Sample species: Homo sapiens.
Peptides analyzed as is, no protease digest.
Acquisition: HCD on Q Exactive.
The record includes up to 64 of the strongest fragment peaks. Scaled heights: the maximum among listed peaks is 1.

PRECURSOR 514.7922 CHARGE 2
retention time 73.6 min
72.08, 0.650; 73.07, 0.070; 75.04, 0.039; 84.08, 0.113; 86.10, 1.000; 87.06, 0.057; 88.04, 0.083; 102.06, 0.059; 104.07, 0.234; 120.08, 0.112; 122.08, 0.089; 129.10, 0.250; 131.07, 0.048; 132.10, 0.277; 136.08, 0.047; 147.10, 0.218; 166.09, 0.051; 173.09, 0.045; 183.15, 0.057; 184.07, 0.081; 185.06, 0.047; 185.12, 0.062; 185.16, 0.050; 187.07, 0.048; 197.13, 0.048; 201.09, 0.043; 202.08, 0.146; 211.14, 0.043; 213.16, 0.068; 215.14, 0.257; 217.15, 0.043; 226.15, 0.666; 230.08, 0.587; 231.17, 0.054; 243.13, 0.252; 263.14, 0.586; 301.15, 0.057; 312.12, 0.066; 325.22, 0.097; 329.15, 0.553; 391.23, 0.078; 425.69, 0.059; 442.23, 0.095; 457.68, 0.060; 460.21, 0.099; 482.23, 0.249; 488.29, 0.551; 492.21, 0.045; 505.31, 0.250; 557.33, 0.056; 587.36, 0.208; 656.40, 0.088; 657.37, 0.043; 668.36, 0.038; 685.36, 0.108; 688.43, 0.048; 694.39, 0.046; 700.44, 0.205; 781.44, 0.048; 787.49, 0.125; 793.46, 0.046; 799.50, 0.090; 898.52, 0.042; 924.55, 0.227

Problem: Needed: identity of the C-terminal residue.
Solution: The residue is phenylalanine (F).

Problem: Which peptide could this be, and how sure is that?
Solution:
1. NDVLVPKPF, 99%

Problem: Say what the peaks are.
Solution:
166.09: y1
263.14: y2
391.23: y3
488.29: y4
587.36: y5
700.44: y6
799.50: y7
230.08: b2
329.15: b3
442.23: b4
312.12: b3-NH3
87.06: a1
202.08: a2
301.15: a3
185.16: VL-CO internal
197.13: VP internal
213.16: VL internal
226.15: PK internal
325.22: VPK internal
72.08: imm V
84.08: imm K-NH3
86.10: imm L/I
88.04: imm D
120.08: imm F

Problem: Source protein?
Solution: Ribosomal biogenesis protein LAS1L (LAS1L, Q9Y4W2), residues 370 to 378.

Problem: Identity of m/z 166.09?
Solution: m/z 166.09 = y1; the last residue (F), charge 1+.

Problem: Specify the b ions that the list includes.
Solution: b2, b3 and b4.

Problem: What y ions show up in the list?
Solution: y1, y2, y3, y4, y5, y6 and y7.